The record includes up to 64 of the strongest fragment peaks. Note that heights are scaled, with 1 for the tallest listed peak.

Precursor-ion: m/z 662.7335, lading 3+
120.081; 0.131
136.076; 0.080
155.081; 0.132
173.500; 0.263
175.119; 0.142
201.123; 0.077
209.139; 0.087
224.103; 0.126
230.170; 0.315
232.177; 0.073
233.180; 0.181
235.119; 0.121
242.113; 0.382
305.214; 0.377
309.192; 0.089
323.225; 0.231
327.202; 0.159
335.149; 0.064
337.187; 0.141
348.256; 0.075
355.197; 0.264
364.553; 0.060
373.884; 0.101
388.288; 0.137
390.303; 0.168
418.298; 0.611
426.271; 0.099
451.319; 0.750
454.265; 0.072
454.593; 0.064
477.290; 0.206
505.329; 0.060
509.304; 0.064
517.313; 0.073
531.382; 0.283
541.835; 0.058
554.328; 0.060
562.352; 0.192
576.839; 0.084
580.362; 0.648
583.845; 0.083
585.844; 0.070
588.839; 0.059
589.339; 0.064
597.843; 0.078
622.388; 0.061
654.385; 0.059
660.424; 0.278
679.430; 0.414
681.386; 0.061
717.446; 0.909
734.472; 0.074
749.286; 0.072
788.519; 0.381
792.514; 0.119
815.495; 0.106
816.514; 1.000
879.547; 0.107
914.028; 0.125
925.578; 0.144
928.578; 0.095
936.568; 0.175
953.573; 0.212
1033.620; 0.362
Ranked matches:
#1 [TMTpro]-LIEGVHPGSLVEK[TMTpro] (99%)
Modified residues: a TMTpro tag on the N-terminus and a TMTpro tag on K13
Chemical formula: C78[13C]14H154N18[15N]4O25
Bonds covered: 12 of 12
Precursor neutral mass: 1985.179 Da
Stretches of unproven order: none
Peak labels:
120.081; 0.131 n/a
136.076; 0.080 n/a
155.081; 0.132 int. PG
173.500; 0.263 n/a
175.119; 0.142 n/a
201.123; 0.077 int. SL
209.139; 0.087 n/a
224.103; 0.126 int. PGS-H2O
230.170; 0.315 n/a
232.177; 0.073 n/a
233.180; 0.181 n/a
235.119; 0.121 int. HP
242.113; 0.382 int. PGS
305.214; 0.377 intact tag
309.192; 0.089 n/a
323.225; 0.231 n/a
327.202; 0.159 n/a
335.149; 0.064 n/a
337.187; 0.141 n/a
348.256; 0.075 n/a
355.197; 0.264 int. PGSL
364.553; 0.060 n/a
373.884; 0.101 n/a
388.288; 0.137 n/a
390.303; 0.168 a1
418.298; 0.611 b1
426.271; 0.099 n/a
451.319; 0.750 y1
454.265; 0.072 int. PGSLV
454.593; 0.064 n/a
477.290; 0.206 b6^2+
505.329; 0.060 n/a
509.304; 0.064 n/a
517.313; 0.073 y7^2+
531.382; 0.283 b2
541.835; 0.058 n/a
554.328; 0.060 b8^2+
562.352; 0.192 y2-H2O
576.839; 0.084 y8-H2O^2+
580.362; 0.648 y2
583.845; 0.083 n/a
585.844; 0.070 y8^2+
588.839; 0.059 b9-H2O^2+
589.339; 0.064 b9-H2O^2+ M+1
597.843; 0.078 b9^2+
622.388; 0.061 n/a
654.385; 0.059 b10^2+
660.424; 0.278 b3
679.430; 0.414 y3
681.386; 0.061 n/a
717.446; 0.909 b4
734.472; 0.074 n/a
749.286; 0.072 n/a
788.519; 0.381 a5
792.514; 0.119 y4
815.495; 0.106 n/a
816.514; 1.000 b5
879.547; 0.107 y5
914.028; 0.125 n/a
925.578; 0.144 a6
928.578; 0.095 n/a
936.568; 0.175 y6
953.573; 0.212 b6
1033.620; 0.362 y7

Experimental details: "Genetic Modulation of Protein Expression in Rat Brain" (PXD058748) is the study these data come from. The material is from Rattus norvegicus. Sample conditions: material: whole brain. For digestion, trypsin was used. Run on Orbitrap Fusion, fragmented with HCD.